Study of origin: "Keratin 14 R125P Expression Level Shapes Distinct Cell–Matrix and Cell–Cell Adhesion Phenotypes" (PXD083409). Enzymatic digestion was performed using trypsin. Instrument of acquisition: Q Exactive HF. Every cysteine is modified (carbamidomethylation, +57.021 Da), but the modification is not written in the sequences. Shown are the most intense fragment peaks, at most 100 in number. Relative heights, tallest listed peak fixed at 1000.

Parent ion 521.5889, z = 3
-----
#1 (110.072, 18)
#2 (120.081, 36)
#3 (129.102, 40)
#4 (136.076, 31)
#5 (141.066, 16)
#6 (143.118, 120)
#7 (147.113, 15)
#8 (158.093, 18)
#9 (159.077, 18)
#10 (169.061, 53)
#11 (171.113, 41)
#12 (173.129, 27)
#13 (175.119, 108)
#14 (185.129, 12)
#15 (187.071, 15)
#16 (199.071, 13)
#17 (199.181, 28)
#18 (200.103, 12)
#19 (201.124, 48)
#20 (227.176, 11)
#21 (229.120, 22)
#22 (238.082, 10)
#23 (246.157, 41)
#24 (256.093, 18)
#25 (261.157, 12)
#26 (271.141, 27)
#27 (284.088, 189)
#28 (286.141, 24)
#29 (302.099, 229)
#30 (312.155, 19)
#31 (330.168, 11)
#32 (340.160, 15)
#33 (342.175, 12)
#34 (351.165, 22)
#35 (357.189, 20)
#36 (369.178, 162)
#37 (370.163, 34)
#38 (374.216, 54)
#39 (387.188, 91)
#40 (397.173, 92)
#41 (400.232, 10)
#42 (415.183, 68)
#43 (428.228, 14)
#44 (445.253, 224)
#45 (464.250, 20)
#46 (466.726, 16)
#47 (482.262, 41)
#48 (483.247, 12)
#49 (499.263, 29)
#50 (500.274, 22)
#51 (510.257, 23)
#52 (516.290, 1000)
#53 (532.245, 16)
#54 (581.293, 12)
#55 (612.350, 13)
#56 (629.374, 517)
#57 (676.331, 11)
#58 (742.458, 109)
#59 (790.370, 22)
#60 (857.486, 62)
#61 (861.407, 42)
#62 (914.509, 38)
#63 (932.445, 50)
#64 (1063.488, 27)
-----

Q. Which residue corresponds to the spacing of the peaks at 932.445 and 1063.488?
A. The spacing comes out at 131.043. That corresponds to methionine (M), residue mass 131.040.

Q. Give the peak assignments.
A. {"y1 +R": 175.12, "y5": 676.33, "y6 +N": 790.37, "y7 +A": 861.41, "y8 +A": 932.45, "y8 2+": 466.73, "y9 +M": 1063.49, "y9 2+": 532.25, "b2 +AV": 171.11, "b4 +ES": 387.19, "b5 +L": 500.27, "y1-NH3": 158.09, "y3-H2O": 400.23, "b4-H2O": 369.18, "b5-H2O": 482.26, "a2": 143.12}

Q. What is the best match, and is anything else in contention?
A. AVESLMAANEEKDR
Match probability: 99%
Alternative assignments: n/a